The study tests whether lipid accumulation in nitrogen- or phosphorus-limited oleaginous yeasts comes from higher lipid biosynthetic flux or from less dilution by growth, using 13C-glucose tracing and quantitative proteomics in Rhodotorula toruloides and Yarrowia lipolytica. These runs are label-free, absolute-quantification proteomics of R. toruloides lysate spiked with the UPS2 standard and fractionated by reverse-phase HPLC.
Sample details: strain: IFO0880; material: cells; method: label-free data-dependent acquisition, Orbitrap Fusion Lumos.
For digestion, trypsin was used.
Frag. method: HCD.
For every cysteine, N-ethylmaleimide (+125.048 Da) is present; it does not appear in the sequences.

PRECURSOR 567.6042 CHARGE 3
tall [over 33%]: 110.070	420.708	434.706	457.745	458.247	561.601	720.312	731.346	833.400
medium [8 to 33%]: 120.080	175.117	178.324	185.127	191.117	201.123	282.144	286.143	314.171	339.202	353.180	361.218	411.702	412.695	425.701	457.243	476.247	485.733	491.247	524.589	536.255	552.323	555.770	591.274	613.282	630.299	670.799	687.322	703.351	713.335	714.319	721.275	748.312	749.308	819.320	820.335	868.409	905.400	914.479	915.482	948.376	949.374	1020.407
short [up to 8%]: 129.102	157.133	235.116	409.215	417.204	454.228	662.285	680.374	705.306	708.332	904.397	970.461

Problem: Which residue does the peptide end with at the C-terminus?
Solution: R (arginine).

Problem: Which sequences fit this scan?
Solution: ERWSATHLEDDSVR (confidence 0.99)

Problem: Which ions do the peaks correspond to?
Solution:
y1 175.117
y3 361.218
y4 476.247
y5 591.274
y6 720.312
y7 833.400
y7^2+ 417.204
y8 970.461
y8^2+ 485.733
y9^2+ 536.255
y12^2+ 708.332
y13^3+ 524.589
b5 630.299
b6 731.346
b7 868.409
b7^2+ 434.706
b8^2+ 491.247
b9^2+ 555.770
b10^2+ 613.282
b11^2+ 670.799
b12^2+ 714.319
b6-H2O 713.335
b7-H2O^2+ 425.701
b11-NH3^2+ 662.285
b12-H2O^2+ 705.306
a6 703.351
precursor-H2O^3+ 561.601
imm H 110.070